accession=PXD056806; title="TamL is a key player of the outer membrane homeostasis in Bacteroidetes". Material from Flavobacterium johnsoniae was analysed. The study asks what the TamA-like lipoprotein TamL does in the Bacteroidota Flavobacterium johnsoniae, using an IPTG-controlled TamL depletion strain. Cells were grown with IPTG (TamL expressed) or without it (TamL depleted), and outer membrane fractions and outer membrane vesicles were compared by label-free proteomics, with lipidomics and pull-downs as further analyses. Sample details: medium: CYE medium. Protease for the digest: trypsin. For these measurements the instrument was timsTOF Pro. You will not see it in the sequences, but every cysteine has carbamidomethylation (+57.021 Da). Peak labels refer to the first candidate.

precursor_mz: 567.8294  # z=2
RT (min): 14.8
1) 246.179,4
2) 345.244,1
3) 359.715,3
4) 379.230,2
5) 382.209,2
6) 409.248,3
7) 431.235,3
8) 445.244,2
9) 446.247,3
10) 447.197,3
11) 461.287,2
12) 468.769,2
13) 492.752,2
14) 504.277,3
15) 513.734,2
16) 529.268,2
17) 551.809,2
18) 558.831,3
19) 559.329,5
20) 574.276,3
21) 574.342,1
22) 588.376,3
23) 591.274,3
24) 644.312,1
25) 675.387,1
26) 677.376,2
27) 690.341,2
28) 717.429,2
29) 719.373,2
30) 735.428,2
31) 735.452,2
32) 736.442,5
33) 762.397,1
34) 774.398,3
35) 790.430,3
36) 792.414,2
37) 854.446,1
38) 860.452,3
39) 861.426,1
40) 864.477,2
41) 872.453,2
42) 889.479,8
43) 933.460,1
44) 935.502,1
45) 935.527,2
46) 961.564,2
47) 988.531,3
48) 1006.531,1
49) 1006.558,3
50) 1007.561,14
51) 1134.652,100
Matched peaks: 246.18 is y2 +VK, 345.24 is y3 +V, 588.38 is y5 +KD, 735.43 is y6 +F, 864.48 is y7 +E, 935.53 is y8 +A, 1006.56 is y9 +A, 675.39 is b6, 889.48 is b8 +DV, 445.24 is b8(2+), 988.53 is b9 +V, 717.43 is y6-H2O, 359.72 is y6-NH3(2+), 382.21 is b4-H2O, 529.27 is b5-H2O, 872.45 is b8-NH3, 558.83 is precursor-H2O(2+), 1134.65 is precursor
Suggested sequence: KAAEFKDVVK, firm
Mods: none
Chemical formula: C52H87N13O15
Calculated monoisotopic mass: 1133.6445 Da
Precursor error: -0.2 ppm
Cleavages seen: 9 of 9
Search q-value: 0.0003
Source protein: Fumarate hydratase class II (fumC, A5FAJ1)
Position in protein: 175-184
Order not fixed by the main ion series: none